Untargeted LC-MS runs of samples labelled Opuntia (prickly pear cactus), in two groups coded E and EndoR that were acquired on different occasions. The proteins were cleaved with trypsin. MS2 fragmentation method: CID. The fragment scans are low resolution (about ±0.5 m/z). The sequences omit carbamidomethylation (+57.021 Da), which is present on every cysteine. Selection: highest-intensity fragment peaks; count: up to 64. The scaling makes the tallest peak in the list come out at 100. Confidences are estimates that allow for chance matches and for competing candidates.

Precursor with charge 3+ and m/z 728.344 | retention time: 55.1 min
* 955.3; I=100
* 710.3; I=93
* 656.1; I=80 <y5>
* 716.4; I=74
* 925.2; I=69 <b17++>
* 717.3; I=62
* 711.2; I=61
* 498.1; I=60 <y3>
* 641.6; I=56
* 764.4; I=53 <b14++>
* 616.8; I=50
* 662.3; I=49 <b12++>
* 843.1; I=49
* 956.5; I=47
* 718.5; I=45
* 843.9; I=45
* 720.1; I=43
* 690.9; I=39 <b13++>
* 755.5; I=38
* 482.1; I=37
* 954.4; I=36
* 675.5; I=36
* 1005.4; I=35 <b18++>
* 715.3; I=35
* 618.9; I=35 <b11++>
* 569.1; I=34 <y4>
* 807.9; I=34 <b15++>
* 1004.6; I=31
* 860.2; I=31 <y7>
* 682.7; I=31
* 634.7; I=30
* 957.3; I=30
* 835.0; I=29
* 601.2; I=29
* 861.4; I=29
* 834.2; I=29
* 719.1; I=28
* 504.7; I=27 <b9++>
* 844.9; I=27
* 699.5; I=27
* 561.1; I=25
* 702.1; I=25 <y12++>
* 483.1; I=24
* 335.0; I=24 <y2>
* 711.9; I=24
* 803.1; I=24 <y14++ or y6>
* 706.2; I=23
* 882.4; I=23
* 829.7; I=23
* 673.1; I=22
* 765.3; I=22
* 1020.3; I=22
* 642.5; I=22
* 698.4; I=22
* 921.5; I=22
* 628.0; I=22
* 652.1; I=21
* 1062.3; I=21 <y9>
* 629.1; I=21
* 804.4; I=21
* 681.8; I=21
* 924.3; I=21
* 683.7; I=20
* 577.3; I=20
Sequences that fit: {"QIHLSSDVQIDSGFSAYCR": 0.99}
Monoisotopic mass: 2182.0113 Da
Matched intensity: 28%
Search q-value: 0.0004
Neutral mass: 2182.010 Da